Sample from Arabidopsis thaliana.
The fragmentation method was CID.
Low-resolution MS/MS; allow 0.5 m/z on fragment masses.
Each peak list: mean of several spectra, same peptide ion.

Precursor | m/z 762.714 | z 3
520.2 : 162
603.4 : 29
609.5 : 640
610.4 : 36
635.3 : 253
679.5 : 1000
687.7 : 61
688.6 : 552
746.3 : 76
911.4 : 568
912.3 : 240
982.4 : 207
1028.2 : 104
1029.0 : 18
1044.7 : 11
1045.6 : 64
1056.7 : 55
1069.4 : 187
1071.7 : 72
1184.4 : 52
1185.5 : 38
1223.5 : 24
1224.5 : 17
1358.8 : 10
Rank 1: [iTRAQ4plex]-SK[iTRAQ4plex]VISELGDSAFEDQC[Carbamidomethyl]GR
Estimated confidence: very strong
Next best: -
Elemental formula: C90[13C]6H156N26[15N]2O34S
Protein's organism: Arabidopsis thaliana
Interpreted peaks:
520.2 : 162 [y4]
603.4 : 29 [b3]
609.5 : 640 [b9^2]
610.4 : 36 [unassigned]
635.3 : 253 [y5]
679.5 : 1000 [b11-18^2]
687.7 : 61 [unassigned]
688.6 : 552 [b11^2]
746.3 : 76 [y6-18]
911.4 : 568 [y7]
912.3 : 240 [y7+i]
982.4 : 207 [y8]
1028.2 : 104 [y17^2 or b16^2]
1029.0 : 18 [unassigned]
1044.7 : 11 [unassigned]
1045.6 : 64 [b7]
1056.7 : 55 [b17^2]
1069.4 : 187 [y9]
1071.7 : 72 [unassigned]
1184.4 : 52 [y10]
1185.5 : 38 [y10+i]
1223.5 : 24 [y11-18]
1224.5 : 17 [y11-18+i]
1358.8 : 10 [b11-17]